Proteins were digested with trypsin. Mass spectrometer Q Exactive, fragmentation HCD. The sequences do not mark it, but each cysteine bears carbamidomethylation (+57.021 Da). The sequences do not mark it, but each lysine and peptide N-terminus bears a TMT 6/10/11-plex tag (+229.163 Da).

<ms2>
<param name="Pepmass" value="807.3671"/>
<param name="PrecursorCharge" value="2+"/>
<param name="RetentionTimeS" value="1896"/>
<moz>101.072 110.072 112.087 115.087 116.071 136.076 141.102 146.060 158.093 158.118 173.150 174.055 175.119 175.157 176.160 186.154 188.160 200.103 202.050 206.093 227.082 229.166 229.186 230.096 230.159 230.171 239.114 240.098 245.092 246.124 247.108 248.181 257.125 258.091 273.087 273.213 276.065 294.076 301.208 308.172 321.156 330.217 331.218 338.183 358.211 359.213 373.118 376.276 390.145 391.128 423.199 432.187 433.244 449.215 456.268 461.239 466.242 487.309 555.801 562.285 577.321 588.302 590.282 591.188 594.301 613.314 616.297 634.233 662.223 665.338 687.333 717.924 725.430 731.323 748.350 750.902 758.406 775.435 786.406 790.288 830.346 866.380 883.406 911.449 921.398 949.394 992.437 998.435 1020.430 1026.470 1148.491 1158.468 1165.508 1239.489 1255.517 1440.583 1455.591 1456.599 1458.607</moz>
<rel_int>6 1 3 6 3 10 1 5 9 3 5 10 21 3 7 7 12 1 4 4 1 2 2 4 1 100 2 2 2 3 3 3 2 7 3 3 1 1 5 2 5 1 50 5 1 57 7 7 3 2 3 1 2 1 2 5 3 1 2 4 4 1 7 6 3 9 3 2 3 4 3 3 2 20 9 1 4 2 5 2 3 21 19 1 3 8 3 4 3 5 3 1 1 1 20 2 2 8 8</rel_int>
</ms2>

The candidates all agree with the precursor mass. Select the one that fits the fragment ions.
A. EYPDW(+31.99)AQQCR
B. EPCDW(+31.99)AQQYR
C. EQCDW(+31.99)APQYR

B - EPCDW(+31.99)AQQYR. In terms of matched b and y ions, the counts are 3 for A, 16 for B and 6 for C.

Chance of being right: 90%
Peak assignments:
mz,ion
175.12,y1
338.18,y2
466.24,y3
594.30,y4
665.34,y5
883.41,y6
998.44,y7
1158.47,y8
1255.52,y9
359.21,b1
456.27,b2
616.30,b3
731.32,b4
949.39,b5
1020.43,b6
1148.49,b7
158.09,y1-NH3
321.16,y2-NH3
449.22,y3-NH3
866.38,y6-NH3
331.22,a1
588.30,a3
921.40,a5
992.44,a6
200.10,internal-AQ
230.10,internal-PC-CO
257.13,internal-QQ
258.09,internal-PC
276.07,internal-CD
373.12,internal-PCD
591.19,internal-PCDW(+31.99)
662.22,internal-PCDW(+31.99)A
790.29,internal-PCDW(+31.99)AQ
101.07,Q immonium
112.09,R-NH3 immonium
136.08,Y immonium
230.17,intact tag